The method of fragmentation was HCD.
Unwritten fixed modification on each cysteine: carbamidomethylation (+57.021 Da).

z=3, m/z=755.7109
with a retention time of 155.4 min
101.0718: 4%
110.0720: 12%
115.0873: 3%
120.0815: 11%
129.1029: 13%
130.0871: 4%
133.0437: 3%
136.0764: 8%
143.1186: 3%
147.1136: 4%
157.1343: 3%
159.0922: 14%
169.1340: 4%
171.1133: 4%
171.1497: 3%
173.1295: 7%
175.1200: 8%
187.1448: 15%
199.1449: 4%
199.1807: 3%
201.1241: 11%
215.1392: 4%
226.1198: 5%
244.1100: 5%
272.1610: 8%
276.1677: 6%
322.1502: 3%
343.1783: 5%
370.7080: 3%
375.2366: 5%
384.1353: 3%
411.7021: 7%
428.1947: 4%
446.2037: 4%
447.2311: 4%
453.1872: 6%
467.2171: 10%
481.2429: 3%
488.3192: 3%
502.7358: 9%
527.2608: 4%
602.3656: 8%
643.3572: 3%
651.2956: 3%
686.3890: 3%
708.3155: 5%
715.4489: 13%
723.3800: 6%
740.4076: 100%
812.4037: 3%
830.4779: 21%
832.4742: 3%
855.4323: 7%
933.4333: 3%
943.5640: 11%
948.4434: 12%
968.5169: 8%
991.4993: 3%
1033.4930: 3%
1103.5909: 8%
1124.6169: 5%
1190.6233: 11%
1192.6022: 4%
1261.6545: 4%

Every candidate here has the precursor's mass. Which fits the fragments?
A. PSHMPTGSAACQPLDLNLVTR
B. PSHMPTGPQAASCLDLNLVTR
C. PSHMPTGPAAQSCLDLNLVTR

Answer: B (PSHMPTGPQAASCLDLNLVTR).

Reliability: 99%
Peak annotations: 830.4779 [y7], 715.4489 [y6], 110.0720 [H immonium], 943.5640 [y8], 1190.6233 [y10], 467.2171 [b9^2], 502.7358 [b10^2], 175.1200 [y1], 1103.5909 [y9], 602.3656 [y5], 453.1872 [b4], 276.1677 [y2], 708.3155 [b7], 375.2366 [y3], 101.0718 [Q immonium], 1261.6545 [y11], 322.1502 [b3], 488.3192 [y4], 933.4333 [b9], 481.2429 [internal PTGPQ], 133.0437 [C(cam) immonium], 651.2956 [b6]